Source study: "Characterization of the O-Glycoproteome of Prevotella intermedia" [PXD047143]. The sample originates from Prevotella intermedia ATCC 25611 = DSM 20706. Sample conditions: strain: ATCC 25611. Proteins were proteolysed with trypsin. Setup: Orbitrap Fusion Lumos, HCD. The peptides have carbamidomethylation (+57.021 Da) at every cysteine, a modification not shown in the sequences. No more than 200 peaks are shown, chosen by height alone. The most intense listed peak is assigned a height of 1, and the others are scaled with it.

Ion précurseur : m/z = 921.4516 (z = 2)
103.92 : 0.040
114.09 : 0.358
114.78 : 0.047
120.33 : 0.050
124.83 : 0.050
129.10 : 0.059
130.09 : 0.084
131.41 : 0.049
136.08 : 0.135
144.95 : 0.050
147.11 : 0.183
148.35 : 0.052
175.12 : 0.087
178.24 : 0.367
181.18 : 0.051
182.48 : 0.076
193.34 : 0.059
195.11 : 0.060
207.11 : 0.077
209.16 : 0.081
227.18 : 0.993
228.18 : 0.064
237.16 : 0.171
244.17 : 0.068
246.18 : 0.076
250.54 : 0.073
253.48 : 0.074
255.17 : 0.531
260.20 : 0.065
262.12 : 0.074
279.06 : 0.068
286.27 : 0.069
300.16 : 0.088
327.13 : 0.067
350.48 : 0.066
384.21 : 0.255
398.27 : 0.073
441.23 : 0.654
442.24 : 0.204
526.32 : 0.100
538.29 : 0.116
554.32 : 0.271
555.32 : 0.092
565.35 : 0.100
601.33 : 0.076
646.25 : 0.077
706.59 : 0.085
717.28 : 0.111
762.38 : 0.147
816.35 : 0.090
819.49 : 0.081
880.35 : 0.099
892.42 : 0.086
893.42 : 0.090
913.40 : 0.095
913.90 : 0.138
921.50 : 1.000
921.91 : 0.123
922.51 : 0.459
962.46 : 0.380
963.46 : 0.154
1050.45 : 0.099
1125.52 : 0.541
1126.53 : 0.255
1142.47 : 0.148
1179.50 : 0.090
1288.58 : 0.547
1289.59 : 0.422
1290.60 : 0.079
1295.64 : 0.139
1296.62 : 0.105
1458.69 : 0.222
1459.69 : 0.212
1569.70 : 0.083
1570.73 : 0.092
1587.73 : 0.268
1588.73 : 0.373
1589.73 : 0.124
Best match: [Acetyl]-VIEGLYYAESHEYVK
Assignment confidence: 0.80
Assigned peaks: 147.11 (y1); 246.18 (y2); 538.29 (y4); 762.38 (y6); 962.46 (y8); 1125.52 (y9); 1288.58 (y10); 1458.69 (y12); 1587.73 (y13); 255.17 (b2); 384.21 (b3); 441.23 (b4); 554.32 (b5); 129.10 (y1-H2O); 130.09 (y1-NH3); 1569.70 (y13-H2O); 237.16 (b2-H2O); 114.09 (a1); 227.18 (a2); 526.32 (a5); 300.16 (internal-IEG); 327.13 (internal-YY); 136.08 (Y immonium); 228.18 (a2 isotope); 442.24 (b4 isotope); 555.32 (b5 isotope); 963.46 (y8 isotope); 1126.53 (y9 isotope); 1289.59 (y10 isotope); 1290.60 (y10 2nd isotope); 1459.69 (y12 isotope); 1588.73 (y13 isotope); 1589.73 (y13 2nd isotope)